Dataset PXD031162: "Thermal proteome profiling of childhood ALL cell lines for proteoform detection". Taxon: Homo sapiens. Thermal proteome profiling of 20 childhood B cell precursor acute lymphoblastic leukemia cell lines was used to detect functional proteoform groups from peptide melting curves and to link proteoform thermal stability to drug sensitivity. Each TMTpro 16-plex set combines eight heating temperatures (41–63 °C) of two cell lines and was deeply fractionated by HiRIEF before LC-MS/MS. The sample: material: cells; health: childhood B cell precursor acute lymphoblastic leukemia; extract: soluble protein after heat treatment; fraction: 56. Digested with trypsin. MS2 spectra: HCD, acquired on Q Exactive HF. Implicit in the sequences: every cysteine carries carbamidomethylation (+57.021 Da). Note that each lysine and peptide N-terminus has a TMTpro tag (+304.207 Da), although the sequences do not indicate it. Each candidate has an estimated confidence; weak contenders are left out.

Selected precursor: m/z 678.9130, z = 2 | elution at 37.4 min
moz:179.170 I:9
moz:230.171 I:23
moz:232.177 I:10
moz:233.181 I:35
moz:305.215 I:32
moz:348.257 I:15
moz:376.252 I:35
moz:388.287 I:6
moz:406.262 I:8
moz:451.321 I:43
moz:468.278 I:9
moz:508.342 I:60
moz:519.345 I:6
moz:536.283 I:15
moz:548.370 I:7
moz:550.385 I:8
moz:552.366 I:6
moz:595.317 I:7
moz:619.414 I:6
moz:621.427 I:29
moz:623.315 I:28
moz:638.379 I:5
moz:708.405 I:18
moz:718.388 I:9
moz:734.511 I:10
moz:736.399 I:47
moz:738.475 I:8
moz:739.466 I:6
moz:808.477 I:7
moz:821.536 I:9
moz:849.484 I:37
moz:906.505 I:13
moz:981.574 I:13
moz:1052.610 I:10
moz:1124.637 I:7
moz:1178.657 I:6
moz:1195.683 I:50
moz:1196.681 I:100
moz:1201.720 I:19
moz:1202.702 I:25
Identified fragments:
y1 +K 451.321
y2 +G 508.342
y3 +L 621.427
y4 +L 734.511
y5 +S 821.536
y6 +C 981.574
b1 +A 376.252
b2 +C 536.283
b3 +S 623.315
b4 +L 736.399
b5 +L 849.484
b6 +G 906.505
b4-H2O 718.388
a1 348.257
a3 595.317
a4 708.405
cleaved tag 305.215
Suggested sequence: ACSLLGK (prob. 99%)
Modified residues: only the fixed ones; Chemical formula: C47[13C]14H107N11[15N]4O16S; Calculated mass: 1355.8092 Da; Share of listed intensity explained: 53%; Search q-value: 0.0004; From protein: Aspartate--tRNA ligase, mitochondrial (DARS2, Q6PI48); Position in protein: 448-454; Protein's organism: Homo sapiens; Measured neutral mass: 1355.811 Da; Order not shown by the fragments: none